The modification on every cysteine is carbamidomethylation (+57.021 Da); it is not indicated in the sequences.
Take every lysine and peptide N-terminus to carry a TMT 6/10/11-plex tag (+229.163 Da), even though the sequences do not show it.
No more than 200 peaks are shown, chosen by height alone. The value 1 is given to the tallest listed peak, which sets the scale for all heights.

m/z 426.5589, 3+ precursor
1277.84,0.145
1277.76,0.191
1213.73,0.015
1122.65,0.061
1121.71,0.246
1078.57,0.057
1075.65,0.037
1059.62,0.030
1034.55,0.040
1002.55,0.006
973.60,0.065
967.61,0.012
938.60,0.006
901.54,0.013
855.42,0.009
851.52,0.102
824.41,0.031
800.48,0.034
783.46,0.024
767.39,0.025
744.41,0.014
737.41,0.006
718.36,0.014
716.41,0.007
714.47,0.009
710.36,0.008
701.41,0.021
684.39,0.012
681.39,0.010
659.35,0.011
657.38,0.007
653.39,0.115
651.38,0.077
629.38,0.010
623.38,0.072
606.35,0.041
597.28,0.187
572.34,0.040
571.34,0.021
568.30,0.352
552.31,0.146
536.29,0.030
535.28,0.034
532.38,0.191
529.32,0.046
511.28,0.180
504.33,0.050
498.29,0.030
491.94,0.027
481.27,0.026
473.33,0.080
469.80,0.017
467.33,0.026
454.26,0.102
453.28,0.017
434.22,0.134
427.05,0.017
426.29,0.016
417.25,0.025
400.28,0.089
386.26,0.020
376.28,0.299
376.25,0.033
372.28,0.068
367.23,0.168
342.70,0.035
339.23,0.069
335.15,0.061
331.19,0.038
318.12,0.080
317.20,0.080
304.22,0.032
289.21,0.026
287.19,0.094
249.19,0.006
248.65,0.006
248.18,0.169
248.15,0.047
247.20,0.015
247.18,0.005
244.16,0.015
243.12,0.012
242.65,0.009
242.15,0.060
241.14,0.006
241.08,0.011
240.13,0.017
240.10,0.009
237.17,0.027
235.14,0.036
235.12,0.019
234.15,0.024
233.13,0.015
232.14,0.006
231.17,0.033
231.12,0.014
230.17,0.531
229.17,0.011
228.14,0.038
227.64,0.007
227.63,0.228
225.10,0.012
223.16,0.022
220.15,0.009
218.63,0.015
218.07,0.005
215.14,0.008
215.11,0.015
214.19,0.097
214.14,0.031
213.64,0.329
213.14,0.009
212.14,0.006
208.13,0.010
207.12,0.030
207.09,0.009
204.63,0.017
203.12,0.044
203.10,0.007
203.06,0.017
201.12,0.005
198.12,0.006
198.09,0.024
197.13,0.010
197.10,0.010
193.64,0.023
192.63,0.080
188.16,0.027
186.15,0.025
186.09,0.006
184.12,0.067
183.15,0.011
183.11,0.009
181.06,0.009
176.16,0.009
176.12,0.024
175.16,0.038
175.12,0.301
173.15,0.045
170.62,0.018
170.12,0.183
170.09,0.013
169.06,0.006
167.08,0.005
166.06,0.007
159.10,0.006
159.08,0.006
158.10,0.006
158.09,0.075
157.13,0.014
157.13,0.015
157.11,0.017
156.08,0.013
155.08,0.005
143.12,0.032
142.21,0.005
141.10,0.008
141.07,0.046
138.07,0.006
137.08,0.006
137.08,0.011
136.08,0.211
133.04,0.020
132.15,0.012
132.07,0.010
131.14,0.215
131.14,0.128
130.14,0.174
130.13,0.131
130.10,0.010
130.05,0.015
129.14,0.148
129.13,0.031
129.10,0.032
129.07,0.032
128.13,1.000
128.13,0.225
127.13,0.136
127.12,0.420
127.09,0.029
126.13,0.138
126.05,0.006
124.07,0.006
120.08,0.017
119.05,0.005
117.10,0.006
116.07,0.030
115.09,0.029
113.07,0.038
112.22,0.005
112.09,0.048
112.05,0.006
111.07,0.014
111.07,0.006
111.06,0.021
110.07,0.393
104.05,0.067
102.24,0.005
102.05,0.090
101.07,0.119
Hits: {"SHGGIYVCR": "confident"}
Modified residues: only the fixed ones; Calculated monoisotopic mass: 1276.6549 Da; Bond coverage: 8 of 8; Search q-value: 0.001
Ions assigned: 110.07 = immonium H | 111.07 = immonium H M+1 | 112.09 = immonium R-NH3 | 126.13 = reporter | 127.12 = reporter | 127.13 = reporter | 128.13 = reporter | 128.13 = reporter | 129.13 = reporter | 129.14 = reporter | 130.13 = reporter | 130.14 = reporter | 131.14 = reporter | 131.14 = reporter | 132.15 = reporter M+1 | 133.04 = immonium C(cam) | 136.08 = immonium Y | 137.08 = immonium Y M+1 | 157.11 = y1-H2O | 158.09 = y1-NH3 | 159.10 = y1-NH3 M+1 | 175.12 = y1 | 176.12 = y1 M+1 | 218.63 = b2-H2O++ | 227.63 = b2++ | 228.14 = int(GGI) | 230.17 = intact tag | 231.17 = intact tag M+1 | 289.21 = a1 | 317.20 = b1 | 318.12 = y2-NH3 | 335.15 = y2 | 434.22 = y3 | 454.26 = b2 | 511.28 = b3 | 568.30 = b4 | 597.28 = y4 | 653.39 = a5 | 681.39 = b5 | 710.36 = y5 | 767.39 = y6 | 824.41 = y7

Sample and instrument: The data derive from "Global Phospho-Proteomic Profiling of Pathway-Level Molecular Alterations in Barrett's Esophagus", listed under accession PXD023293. The biological source of the sample is Homo sapiens. The sample: material: esophageal biopsy; multiplexed: Barrett's esophagus, paired adjacent normal and non-Barrett's control biopsies. Digestion was done with trypsin. What were the spectra measured on? Q Exactive HF-X. Fragment m/z values are singly charged equivalents where a charge could be assigned, and as recorded otherwise.